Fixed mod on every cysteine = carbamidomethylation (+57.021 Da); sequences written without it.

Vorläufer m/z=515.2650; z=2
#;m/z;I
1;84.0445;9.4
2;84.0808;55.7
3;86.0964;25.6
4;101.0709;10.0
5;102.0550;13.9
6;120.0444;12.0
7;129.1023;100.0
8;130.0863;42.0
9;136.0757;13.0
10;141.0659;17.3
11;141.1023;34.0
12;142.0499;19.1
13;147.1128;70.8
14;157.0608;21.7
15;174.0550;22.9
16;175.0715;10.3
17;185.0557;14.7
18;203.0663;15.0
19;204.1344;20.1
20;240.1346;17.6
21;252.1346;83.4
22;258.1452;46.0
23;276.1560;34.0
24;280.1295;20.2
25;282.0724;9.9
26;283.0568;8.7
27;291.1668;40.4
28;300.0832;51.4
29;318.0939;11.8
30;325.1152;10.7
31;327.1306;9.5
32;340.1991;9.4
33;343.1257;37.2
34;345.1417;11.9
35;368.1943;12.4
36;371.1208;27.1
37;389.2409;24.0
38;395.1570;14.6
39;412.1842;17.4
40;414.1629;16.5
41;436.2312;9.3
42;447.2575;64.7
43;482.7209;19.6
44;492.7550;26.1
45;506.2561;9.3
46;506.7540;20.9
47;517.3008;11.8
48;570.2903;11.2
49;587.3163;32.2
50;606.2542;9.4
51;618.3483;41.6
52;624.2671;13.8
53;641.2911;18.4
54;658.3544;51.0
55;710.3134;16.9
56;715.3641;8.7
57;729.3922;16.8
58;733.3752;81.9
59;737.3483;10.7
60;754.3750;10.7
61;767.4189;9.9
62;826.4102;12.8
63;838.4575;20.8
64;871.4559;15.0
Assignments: 147.1128 y1 +K, 618.3483 y5, 733.3752 y6 +N(deam), 240.1346 b2 +(pyro)-EK, 412.1842 b4 +GN(deam), 129.1023 y1-H2O, 130.0863 y1-NH3, 280.1295 b3-NH3, 395.1570 b4-NH3, 84.0445 a1, 506.2561 precursor-H2O(2+), 506.7540 precursor-NH3(2+), 84.0808 imm K-NH3, 86.0964 imm L/I, 102.0550 imm E
Sequence: (pyro)-EKGN(deam)N(deam)KN(deam)IK
Conf.: 0.99
Mods: cyclisation to pyroglutamate on the N-terminus, deamidation on N4, deamidation on N5 and deamidation on N7
Formula: C43H72N12O17
Intensity explained: 34%
Backbone bonds with an ion: 4 of 8
Measured neutral mass: 1028.515 Da
Stretches of unproven order: E1-K2, N5-I8

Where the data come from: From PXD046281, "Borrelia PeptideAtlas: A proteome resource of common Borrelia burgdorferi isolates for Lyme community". The sample was obtained from Borreliella burgdorferi. Sample details: run type: fraction series; strain: B31-5A4; extract: total proteome, high pH reversed-phase fractionation; fraction: fraction 3.